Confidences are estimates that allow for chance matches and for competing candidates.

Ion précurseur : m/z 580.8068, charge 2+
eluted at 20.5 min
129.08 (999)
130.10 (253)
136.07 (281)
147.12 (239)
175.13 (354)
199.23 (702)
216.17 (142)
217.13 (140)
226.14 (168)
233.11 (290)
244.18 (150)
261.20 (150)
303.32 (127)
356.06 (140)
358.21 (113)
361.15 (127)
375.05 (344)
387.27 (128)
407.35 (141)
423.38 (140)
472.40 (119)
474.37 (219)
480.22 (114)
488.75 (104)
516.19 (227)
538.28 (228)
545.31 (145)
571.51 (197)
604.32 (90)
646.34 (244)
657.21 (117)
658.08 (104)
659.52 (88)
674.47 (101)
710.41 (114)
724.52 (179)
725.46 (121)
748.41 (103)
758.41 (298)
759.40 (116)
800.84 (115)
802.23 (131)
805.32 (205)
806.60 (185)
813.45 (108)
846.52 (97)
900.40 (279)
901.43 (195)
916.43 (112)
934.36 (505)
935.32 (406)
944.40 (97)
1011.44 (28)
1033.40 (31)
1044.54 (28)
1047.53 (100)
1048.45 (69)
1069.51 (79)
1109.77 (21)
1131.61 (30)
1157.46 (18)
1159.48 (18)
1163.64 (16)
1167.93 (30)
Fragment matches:
- 147.12: y1 +K
- 375.05: y3 +NN
- 474.37: y4 +V
- 545.31: y5 +A
- 659.52: y6 +N
- 813.45: y8 +GP
- 407.35: y8^2+
- 1047.53: y10 +FS
- 129.08: y1-H2O
- 358.21: y3-NH3
- 387.27: b4-H2O
- 233.11: a2
- 244.18: y2-NH3 or b2-NH3
- 261.20: y2 or b2
- 900.40: y9 or b9
- 1048.45: y10 isotope
Putative peptide: LFSGPNAVNNK
Confidence: 99%
PTMs: none; Calculated monoisotopic mass: 1159.5986 Da; Error: +0.4 ppm; Measured neutral mass: 1159.599 Da; Order not shown by the fragments: F2-S3, G4-P5

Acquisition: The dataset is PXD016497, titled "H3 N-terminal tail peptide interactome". Organism of origin: Xenopus laevis. Protein cleavage by trypsin. Mass spectrometer: Orbitrap Fusion. Fragmentation method: HCD. Expect fragment mass errors of up to 0.5 m/z.